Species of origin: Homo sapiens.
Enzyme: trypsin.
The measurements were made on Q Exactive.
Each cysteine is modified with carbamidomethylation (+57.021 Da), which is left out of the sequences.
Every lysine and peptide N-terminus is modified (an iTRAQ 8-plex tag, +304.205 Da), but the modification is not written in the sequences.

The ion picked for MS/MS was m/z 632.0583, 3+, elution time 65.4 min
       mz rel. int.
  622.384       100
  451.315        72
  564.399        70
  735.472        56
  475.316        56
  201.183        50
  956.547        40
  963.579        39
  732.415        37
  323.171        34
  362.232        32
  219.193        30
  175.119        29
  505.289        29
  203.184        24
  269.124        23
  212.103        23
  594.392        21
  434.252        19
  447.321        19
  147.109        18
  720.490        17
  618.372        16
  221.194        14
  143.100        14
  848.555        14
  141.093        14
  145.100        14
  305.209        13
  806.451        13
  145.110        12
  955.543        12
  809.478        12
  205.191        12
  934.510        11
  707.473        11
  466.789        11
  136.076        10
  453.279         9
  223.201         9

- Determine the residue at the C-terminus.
  The residue is lysine (K).

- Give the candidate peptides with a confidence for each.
  1. GLFIIDPNGVIK [high, 99%]

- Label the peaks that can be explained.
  [(451.315, "y_1"), (564.399, "y_2"), (720.490, "y_4"), (362.232, "b_1"), (475.316, "b_2"), (622.384, "b_3"), (735.472, "b_4"), (848.555, "b_5"), (963.579, "b_6"), (447.321, "a_2"), (594.392, "a_3"), (707.473, "a_4"), (212.103, "int. PN"), (269.124, "int. PNG"), (305.209, "intact tag")]

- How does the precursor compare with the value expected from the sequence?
  -1.0 ppm, based on a calculated m/z of 632.0589.